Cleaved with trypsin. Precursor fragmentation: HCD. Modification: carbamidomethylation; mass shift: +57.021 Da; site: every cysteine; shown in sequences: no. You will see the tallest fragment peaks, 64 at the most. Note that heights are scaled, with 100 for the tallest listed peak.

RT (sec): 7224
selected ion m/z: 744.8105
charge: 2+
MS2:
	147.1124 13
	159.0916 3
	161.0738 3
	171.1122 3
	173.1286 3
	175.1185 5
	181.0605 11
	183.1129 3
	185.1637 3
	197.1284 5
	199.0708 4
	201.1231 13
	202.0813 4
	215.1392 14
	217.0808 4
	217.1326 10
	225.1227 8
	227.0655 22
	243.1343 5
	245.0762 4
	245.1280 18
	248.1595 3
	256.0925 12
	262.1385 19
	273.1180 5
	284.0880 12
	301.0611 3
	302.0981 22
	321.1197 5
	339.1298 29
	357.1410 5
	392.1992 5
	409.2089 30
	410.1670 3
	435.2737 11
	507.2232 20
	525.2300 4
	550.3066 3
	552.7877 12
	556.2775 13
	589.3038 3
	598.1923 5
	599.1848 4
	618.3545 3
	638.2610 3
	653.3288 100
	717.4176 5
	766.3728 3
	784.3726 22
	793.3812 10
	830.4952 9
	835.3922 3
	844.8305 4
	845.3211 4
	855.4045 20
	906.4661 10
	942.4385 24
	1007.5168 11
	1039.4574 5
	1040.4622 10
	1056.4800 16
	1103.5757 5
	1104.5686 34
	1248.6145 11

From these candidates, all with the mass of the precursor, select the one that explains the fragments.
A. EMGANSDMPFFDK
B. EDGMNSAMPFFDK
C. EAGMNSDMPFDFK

Choice B (EDGMNSAMPFFDK). The number of matched b and y ions is 6 for A, 11 for B and 5 for C.

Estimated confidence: 99%
Explained peaks: 147.1124 y1; 202.0813 int(NS); 217.0808 a2; 217.1326 int(PF-CO); 227.0655 b2-H2O; 245.0762 b2; 245.1280 int(PF); 262.1385 y2; 273.1180 int(NSA); 284.0880 b3-H2O; 302.0981 b3; 392.1992 int(PFF); 409.2089 y3; 507.2232 int(PFFD); 556.2775 y4; 653.3288 y5; 784.3726 y6; 855.4045 y7; 942.4385 y8; 1039.4574 y9-NH3; 1056.4800 y9